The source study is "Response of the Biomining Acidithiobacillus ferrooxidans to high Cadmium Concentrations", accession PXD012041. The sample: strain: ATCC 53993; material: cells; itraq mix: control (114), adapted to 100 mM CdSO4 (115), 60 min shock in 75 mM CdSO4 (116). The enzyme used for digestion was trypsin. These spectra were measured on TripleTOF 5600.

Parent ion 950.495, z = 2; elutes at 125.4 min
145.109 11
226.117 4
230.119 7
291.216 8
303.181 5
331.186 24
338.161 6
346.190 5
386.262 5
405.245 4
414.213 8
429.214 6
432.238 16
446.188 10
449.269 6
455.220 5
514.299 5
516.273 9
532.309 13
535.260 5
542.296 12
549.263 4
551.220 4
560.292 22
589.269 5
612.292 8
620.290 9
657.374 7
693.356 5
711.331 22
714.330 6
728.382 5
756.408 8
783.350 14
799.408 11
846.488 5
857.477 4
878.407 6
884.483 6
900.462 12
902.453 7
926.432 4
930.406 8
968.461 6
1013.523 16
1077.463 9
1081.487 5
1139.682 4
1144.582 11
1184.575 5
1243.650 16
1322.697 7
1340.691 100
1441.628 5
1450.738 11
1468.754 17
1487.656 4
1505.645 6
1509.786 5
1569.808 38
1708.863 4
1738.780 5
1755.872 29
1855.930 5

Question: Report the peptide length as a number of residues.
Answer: It has 15 residues.

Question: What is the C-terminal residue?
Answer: Arginine, symbol R.

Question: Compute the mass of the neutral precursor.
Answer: The expression (m/z − 1.00728) × 2 evaluates to 1898.975 Da.

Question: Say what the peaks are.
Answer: 145.11 is whole tag, 226.12 is internal QP, 331.19 is b1, 432.24 is b2, 532.31 is a3, 542.30 is internal PVMLT, 560.29 is b3, 728.38 is y6, 756.41 is b5, 799.41 is y7, 900.46 is y8, 1013.52 is y9, 1144.58 is y10, 1243.65 is y11, 1322.70 is y12-H2O, 1340.69 is y12, 1450.74 is y13-H2O, 1468.75 is y13, 1569.81 is y14, 1708.86 is b14-NH3

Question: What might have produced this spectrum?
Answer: (itraq4)-WTQPVMLTAGYAVYR - 0.99

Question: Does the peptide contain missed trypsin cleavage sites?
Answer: None.